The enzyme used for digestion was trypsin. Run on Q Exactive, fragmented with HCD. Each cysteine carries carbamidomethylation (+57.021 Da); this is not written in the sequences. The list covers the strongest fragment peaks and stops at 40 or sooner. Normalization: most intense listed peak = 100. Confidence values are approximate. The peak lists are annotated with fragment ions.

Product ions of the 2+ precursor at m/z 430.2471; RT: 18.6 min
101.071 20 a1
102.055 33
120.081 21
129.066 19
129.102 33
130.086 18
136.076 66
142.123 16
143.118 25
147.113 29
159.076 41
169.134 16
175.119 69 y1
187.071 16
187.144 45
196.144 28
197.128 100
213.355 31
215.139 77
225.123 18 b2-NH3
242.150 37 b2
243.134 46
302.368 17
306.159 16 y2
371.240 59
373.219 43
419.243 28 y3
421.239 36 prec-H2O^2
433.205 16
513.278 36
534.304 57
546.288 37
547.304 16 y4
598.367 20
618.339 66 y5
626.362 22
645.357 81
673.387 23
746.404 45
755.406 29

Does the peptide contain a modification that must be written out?
No reportable modification.

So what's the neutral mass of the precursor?
858.480 Da, where the mass equals 2 times (m/z − 1.00728).

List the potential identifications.
QLAQIMR
Probability correct: 0.90

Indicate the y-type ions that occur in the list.
y1, y2, y3, y4 and y5.